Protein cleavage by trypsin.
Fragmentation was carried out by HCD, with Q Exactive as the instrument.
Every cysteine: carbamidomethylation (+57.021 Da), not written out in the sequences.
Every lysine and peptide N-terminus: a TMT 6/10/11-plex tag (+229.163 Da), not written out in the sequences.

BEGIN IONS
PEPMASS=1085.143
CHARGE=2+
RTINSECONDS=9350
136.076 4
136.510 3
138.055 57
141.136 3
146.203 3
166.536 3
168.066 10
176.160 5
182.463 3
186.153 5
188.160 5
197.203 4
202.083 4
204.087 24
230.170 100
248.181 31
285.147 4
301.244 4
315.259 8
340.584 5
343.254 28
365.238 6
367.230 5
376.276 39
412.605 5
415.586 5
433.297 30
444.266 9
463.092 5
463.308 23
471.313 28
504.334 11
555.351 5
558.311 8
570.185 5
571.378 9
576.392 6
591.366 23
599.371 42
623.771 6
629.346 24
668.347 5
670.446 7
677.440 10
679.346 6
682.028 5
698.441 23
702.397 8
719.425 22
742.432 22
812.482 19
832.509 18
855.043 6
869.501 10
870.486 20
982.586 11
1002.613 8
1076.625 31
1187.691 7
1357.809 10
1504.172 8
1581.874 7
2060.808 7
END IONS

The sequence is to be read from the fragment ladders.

The 2+ precursor ion, m/z 1085.143, has neutral mass 2168.271 Da.

The y series is read from the C-terminus and starts from water plus a proton (19.018):
y1 376.276: +357.258 = K(+229.16)
y2 433.297: +57.021 = G
y3 504.334: +71.037 = A
y4 591.366: +87.032 = S
y5 719.425: +128.059 = Q
y6 832.509: +113.084 = L/I
y8 1002.613: +170.104 = possibly A + V, or G + L/I
y10 1187.691: +185.078 = possibly A + N, or G + Q
y12 1357.809: +170.118 = possibly A + V, or G + L/I
Remainder from the last y ion to MH+: 811.47 = an unread stretch

b series | from N-terminus | start H+ (1.007):
b1 343.254: +342.247 = L/I with the terminal +229.16
b2 471.313: +128.059 = Q
b3 599.371: +128.058 = Q
b4 698.441: +99.070 = V
b5 812.482: +114.041 = N
b6 869.501: +57.019 = G
b7 982.586: +113.085 = L/I

Reading, N- to C-terminus: LQQVNGL[185.078 Da][170.104 Da]LQSAGK (unresolved stretches are given as masses). Any L could be I.

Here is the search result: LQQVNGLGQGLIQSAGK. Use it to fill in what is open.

Gap 185.078 -> GQ (185.080)
Gap 170.104 -> GL (170.106)
Calculated mass 2168.268 Da; observed 2168.271 Da.

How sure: 0.99
Fragment annotation: cleaved tag at 230.170 | b3 at 599.371 | y1 at 376.276 | parent-NH3 2+ at 1076.625 | y2 at 433.297 | b2 at 471.313 | b1 at 343.254 | y4 at 591.366 | b4 at 698.441 | y5 at 719.425 | b5 at 812.482 | y6 at 832.509 | y3 at 504.334 | b7 at 982.586 | y12 at 1357.809 | b6 at 869.501 | a3 at 571.378 | a1 at 315.259 | y8 at 1002.613 | y5-NH3 at 702.397 | y10 at 1187.691 | a4 at 670.446